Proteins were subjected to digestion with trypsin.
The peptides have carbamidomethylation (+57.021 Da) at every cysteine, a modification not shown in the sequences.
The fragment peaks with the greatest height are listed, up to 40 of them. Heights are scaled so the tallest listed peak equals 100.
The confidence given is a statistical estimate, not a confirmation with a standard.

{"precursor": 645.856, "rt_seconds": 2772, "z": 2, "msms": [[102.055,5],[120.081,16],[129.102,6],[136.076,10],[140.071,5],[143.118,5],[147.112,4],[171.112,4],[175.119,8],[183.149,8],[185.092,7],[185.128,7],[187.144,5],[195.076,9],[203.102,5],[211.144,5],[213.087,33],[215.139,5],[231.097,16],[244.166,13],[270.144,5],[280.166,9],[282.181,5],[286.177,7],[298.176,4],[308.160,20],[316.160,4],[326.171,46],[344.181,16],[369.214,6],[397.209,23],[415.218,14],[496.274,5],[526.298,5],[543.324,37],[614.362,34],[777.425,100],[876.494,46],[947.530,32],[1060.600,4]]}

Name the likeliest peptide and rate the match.
ETLAVYAPIASR, probability 99%

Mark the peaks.
mz,ion
102.055,a1
136.076,imm(Y)
143.118,internal AV-CO
171.112,internal AV
175.119,y1
183.149,internal PI-CO
185.128,internal LA
187.144,internal TL-CO
203.102,a2
211.144,internal PI
213.087,b2-H2O
215.139,internal TL
231.097,b2
282.181,internal API
286.177,internal TLA
316.160,y3-NH3
326.171,b3-H2O
344.181,b3
369.214,internal PIAS
397.209,b4-H2O
415.218,b4
496.274,b5-H2O
526.298,y5-NH3
543.324,y5
614.362,y6
777.425,y7
876.494,y8
947.530,y9

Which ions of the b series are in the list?
b2, b3 and b4.

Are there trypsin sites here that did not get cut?
There are none.

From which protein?
Penta-phosphate guanosine-3'-pyrophosphohydrolase (B0X69_05920, A0A4Y4WU36, Helicobacter pylori), residues 188 to 199 (not unique: other genes encoding it, 35).